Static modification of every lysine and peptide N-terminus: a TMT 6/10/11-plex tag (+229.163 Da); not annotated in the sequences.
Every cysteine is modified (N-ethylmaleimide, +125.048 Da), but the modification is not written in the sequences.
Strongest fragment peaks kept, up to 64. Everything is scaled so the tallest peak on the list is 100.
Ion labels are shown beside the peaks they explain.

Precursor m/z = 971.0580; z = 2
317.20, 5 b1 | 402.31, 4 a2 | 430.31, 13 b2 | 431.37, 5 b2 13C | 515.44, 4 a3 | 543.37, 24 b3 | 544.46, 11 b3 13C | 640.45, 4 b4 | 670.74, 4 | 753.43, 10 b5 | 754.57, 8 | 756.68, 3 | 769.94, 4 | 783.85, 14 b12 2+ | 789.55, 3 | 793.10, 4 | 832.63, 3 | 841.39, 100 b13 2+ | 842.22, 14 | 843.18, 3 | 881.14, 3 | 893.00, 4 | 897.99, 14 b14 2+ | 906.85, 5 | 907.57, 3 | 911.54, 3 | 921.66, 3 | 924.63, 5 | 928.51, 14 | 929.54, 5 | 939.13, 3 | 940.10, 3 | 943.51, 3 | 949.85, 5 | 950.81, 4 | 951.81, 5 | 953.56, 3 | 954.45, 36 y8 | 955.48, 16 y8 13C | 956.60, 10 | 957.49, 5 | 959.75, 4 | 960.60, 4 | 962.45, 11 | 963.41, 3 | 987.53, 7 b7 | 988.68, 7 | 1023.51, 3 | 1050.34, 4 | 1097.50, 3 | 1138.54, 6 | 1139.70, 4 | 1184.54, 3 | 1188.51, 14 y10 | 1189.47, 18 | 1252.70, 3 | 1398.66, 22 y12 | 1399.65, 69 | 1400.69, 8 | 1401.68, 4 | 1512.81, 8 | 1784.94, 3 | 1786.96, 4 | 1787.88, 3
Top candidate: SIIPLPHPVRPEDIE
Estimated confidence: 99%
Share of listed intensity explained: 50% | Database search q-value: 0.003 | Precursor neutral mass: 1940.101 Da | Order not shown by the fragments: P6-H7, P8-E12

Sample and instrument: The analysed material came from Mus musculus. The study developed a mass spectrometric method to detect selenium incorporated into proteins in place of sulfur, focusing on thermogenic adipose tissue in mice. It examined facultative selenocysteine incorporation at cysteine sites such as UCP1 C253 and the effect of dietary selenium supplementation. Proteins were cut into peptides with trypsin. Tandem mass spectra were obtained on LTQ Orbitrap Velos by means of CID fragmentation. Expect fragment mass errors of up to 0.5 m/z.